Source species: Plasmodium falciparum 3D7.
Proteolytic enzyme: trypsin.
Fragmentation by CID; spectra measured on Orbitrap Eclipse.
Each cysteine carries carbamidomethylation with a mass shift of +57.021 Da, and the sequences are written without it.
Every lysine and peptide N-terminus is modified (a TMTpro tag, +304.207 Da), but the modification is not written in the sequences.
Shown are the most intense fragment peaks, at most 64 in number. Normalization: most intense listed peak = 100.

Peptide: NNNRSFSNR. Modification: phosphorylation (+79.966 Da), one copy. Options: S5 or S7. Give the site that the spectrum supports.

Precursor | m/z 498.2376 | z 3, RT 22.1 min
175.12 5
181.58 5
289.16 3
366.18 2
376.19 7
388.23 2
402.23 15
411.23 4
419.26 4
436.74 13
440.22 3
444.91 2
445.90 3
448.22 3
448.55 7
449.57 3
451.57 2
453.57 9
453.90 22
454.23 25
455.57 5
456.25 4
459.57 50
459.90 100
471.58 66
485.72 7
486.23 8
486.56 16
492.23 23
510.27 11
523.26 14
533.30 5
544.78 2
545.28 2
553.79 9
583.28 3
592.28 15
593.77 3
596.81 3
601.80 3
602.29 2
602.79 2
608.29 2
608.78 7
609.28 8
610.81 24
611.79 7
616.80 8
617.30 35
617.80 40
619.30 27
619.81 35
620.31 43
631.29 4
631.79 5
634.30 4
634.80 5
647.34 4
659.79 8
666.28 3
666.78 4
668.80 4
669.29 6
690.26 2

Modification site S5, peptide NNNRS[Phospho]FSNR. The modification must be on S5, not on S7, to fit y3 at 376.19, b5²⁺ at 485.72 and y4 at 523.26.

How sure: 99%
What each peak is: y1 175.12, y2 289.16, y3 376.19, b4²⁺ 402.23, b1 419.26, b5-H3PO4²⁺ 436.74, b5²⁺ 485.72, b5²⁺ M+1 486.23, precursor-H2O³⁺ 492.23, b6-H3PO4²⁺ 510.27, y4 523.26, b2 533.30, b7-H3PO4²⁺ 553.79, y5-H3PO4 592.28, b7-H2O²⁺ 593.77, b8-H3PO4²⁺ 610.81, b3 647.34, b8²⁺ 659.79, y5 690.26